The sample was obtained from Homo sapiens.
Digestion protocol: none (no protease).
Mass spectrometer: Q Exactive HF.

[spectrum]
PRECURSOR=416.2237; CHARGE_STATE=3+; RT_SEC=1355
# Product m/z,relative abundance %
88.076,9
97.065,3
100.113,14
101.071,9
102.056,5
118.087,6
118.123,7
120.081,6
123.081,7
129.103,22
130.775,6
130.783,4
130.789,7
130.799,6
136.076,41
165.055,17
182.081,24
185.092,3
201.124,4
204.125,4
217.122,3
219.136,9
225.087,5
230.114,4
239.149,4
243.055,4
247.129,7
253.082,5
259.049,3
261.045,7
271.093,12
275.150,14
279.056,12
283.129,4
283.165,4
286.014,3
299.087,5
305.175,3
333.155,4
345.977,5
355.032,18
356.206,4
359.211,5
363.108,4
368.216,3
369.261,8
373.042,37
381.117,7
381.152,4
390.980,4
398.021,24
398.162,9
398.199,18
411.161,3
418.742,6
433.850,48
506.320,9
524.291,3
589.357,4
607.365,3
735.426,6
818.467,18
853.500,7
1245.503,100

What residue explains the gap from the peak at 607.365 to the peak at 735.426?
The residue mass of glutamine (Q) is 128.059, which matches the gap of 128.061.

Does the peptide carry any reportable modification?
No, nothing to report.

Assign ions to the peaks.
y1: 182.081
y2: 283.129
b3: 369.261
b4: 506.320
b5: 607.365
b6: 735.426
b6++: 368.216
b7++: 418.742
b2-NH3: 239.149
b2-NH3++: 120.081
b5-H2O: 589.357
b6-H2O++: 359.211
b7-H2O: 818.467
b9-H2O++: 524.291
imm(Q): 101.071
imm(Y): 136.076

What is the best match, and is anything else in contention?
RVIHTQTQTY
ID confidence: 99%